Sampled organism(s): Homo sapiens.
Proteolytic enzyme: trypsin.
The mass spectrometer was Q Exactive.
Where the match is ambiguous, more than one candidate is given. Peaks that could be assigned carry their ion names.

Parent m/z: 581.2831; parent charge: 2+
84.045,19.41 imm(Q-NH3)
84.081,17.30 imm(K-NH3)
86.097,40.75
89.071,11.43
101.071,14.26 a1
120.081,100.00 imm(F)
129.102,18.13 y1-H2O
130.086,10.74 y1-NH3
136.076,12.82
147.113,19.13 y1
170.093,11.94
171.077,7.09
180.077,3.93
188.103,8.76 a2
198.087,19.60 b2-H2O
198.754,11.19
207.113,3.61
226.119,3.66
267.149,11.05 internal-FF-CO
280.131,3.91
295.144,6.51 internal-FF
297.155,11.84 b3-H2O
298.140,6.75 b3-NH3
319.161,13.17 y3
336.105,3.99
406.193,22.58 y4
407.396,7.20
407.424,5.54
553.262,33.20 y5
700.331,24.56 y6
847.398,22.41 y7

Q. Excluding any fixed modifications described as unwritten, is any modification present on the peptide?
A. Negative.

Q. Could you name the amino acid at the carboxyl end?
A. That is lysine (K).

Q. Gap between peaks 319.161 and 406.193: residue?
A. gap=87.032; residue=serine (S); residue mass=87.032

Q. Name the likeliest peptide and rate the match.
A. QSVFFFSGDK (confidence 99%)

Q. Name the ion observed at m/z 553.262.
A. The peak at m/z 553.262 is y5: the last 5 residues (FSGDK), charge 1+.

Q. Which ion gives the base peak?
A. m/z 120.081 corresponds to imm(F), i.e. the immonium ion of phenylalanine.